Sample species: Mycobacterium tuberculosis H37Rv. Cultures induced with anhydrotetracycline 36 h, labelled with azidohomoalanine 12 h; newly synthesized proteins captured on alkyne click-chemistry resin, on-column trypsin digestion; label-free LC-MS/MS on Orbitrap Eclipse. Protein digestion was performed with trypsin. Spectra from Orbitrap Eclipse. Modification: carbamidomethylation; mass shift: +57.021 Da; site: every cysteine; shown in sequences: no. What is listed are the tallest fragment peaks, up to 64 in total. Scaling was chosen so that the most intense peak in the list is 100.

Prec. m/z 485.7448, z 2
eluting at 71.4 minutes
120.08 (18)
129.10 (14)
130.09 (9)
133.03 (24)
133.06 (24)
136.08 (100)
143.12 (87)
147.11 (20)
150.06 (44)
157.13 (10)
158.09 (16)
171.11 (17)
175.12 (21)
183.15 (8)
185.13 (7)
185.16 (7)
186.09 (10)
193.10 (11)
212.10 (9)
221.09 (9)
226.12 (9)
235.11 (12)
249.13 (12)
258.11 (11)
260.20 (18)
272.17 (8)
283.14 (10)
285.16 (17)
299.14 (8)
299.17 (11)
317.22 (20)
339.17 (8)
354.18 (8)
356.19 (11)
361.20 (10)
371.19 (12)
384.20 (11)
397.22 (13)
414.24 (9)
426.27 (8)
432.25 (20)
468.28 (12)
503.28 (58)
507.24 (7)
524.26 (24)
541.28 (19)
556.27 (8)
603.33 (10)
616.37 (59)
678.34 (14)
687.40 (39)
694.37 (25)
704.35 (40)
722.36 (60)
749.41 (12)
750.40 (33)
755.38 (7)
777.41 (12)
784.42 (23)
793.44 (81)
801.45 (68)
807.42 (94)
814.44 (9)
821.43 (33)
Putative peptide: YGFRPTVM, 99%
Elemental formula: C45H67N11O11S
Calculated mass: 969.4742 Da
Mass error: +0.8 ppm
Matched intensity: 42%
Backbone bonds with an ion: 6 of 7
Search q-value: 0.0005
Fragment annotation: 120.08 imm(F); 136.08 imm(Y); 150.06 y1; 193.10 a2; 221.09 b2; 249.13 y2; 361.20 internal-GFR; 507.24 b4-NH3; 524.26 b4; 603.33 y5; 694.37 a6; 704.35 b6-H2O; 722.36 b6; 750.40 y6; 793.44 a7; 807.42 y7; 821.43 b7